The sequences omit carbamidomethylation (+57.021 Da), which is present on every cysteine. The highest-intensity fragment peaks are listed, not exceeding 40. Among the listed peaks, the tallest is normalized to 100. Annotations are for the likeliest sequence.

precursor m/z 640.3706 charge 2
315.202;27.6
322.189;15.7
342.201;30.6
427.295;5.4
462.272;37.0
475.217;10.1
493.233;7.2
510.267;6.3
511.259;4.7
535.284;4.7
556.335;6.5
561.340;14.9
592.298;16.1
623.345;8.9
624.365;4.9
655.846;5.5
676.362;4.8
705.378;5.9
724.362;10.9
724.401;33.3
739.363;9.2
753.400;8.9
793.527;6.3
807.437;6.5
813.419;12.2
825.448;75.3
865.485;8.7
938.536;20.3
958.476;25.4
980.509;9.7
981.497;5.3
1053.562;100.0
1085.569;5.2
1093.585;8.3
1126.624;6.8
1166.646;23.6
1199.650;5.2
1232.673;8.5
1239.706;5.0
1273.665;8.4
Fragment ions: 315.202 y3, 462.272 y4, 561.340 y5, 724.401 y6, 825.448 y7, 938.536 y8, 1053.562 y9, 1166.646 y10, 342.201 b3, 556.335 b5, 807.437 y7-18, 493.233 DITY internal, 511.259 TYVF internal
Candidate peptides:
* ILDITYVFPAK [99%]
Modifications: none | Chemical formula: C63H98N12O16 | Monoisotopic mass: 1278.7224 Da | Precursor error: +3.3 ppm | Bond coverage: 8 of 10 | From protein: Bacterial surface antigen (D15) domain-containing protein (D1632_16890, A0A3M7L708) | Protein positions: 491-501 | Species: Chryseobacterium nematophagum

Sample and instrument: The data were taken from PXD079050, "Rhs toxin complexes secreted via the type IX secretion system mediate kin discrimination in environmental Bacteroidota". The sample is from Chryseobacterium nematophagum. Recorded for this sample: material: culture supernatant (secreted proteins); time: overnight culture; extract: TCA precipitation. Cleaved with trypsin. The instrument in this experiment was timsTOF HT.